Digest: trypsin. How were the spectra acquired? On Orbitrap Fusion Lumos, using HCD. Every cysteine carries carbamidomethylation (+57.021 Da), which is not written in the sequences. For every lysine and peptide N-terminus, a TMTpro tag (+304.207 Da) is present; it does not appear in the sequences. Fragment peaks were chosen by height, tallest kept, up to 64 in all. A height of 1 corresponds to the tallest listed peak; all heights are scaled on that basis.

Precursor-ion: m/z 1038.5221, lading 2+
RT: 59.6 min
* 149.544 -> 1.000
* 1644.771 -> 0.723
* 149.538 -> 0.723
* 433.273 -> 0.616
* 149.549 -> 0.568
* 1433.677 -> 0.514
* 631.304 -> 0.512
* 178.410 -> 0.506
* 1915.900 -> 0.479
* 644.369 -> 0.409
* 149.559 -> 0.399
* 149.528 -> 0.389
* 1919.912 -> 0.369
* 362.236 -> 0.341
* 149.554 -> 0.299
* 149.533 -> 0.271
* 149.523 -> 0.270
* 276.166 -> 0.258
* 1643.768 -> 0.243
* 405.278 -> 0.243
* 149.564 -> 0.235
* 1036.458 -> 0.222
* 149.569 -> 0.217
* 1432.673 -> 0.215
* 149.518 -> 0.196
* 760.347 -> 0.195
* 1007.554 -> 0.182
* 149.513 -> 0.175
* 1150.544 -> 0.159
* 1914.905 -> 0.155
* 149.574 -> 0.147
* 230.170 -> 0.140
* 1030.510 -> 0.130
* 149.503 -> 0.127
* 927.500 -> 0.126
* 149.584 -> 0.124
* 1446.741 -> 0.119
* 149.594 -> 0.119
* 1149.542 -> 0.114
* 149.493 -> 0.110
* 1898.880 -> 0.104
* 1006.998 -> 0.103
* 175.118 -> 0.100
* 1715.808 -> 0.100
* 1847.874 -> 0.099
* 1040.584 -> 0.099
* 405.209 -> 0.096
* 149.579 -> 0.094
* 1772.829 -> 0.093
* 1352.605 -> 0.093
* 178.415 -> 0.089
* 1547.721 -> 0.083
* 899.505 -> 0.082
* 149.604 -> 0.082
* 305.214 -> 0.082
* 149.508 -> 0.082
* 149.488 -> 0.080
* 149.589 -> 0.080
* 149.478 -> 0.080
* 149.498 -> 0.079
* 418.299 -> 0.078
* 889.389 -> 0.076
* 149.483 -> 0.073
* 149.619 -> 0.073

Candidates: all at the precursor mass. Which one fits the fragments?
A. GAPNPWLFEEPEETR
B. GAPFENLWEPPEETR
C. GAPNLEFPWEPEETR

It is A, GAPNPWLFEEPEETR.

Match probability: 99%
Fragment assignments: y1 at 175.118; y2 at 276.166; tag ion at 305.214; b1 at 362.236; y3 at 405.209; a2 at 405.278; b2 at 433.273; y5 at 631.304; b4 at 644.369; y6 at 760.347; y7 at 889.389; a6 at 899.505; b6 at 927.500; y8 at 1036.458; b7 at 1040.584; y9 at 1149.542; y9 M+1 at 1150.544; y11 at 1432.673; y13 at 1643.768